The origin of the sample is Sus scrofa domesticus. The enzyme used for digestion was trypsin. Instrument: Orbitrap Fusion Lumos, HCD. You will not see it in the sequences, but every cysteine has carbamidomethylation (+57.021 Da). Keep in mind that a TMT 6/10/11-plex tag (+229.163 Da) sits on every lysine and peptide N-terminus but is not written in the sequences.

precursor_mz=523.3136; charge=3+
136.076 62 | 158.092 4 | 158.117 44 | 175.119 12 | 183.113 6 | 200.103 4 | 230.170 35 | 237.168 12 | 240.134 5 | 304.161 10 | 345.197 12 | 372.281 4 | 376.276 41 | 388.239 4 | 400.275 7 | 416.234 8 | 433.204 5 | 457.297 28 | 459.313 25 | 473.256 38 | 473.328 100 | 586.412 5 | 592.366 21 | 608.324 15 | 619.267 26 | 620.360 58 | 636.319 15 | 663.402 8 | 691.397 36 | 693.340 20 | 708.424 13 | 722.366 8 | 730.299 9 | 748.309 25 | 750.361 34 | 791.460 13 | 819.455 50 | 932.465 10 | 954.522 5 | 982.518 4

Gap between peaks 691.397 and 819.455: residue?
The separation is 128.058, consistent with glutamine (Q) at residue mass 128.059.

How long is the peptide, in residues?
Length: 10 residues.

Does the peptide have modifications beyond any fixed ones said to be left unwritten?
No modifications to list.

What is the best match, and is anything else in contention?
GLGYAQYLPK, 99%

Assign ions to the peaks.
136.076 (imm Y), 200.103 (AQ internal), 230.170 (intact tag), 237.168 (y2 2+), 372.281 (a2), 376.276 (y1), 400.275 (b2), 457.297 (b3), 473.328 (y2), 586.412 (y3), 592.366 (a4), 620.360 (b4), 663.402 (a5), 691.397 (b5), 791.460 (a6), 819.455 (b6), 954.522 (a7), 982.518 (b7)

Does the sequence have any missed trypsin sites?
Count: 0.

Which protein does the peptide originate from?
AAA+ ATPase domain-containing protein (A0A8D1IIK5), residues 603 to 612 (shared; other genes: 8).

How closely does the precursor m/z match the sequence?
Taking 523.3131 as the calculated m/z, the error equals +0.9 ppm.

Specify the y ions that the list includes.
y1, y2 and y3.